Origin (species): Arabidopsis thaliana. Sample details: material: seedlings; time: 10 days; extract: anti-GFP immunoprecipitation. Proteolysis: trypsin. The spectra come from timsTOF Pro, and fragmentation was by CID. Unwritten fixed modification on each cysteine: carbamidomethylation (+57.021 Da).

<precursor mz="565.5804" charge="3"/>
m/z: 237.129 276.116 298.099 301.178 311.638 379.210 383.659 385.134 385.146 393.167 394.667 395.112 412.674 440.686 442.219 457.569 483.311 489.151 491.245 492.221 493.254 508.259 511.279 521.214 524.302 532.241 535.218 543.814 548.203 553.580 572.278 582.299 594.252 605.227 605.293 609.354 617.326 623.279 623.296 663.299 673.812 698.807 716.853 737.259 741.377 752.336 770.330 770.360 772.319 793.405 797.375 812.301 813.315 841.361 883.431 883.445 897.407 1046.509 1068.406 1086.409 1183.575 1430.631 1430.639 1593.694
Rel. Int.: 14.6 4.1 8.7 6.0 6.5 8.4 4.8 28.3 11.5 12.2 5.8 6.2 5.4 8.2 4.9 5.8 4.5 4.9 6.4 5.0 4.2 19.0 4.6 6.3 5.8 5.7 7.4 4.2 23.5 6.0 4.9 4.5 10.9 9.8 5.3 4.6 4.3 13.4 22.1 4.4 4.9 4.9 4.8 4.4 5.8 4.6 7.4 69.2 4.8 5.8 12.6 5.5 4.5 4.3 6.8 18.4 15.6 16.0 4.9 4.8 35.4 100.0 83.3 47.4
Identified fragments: y3 (379.210) | y4 (508.259) | y5 (623.279) | y6 (770.360) | y7 (883.431) | y7²⁺ (442.219) | y8 (1046.509) | y9 (1183.575) | y11 (1430.631) | y12 (1593.694) | b6 (812.301) | b9²⁺ (594.252) | y6-H2O (752.336) | y10-H2O²⁺ (663.299) | a2 (237.129) | internal-CH (298.099) | internal-SCH (385.134)
Interpretation: TYSCHYIFDEGFR
Confidence in the match: 99%
Monoisotopic mass: 1693.7195 Da
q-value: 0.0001
Order not shown by the fragments: S3-C4, G11-R13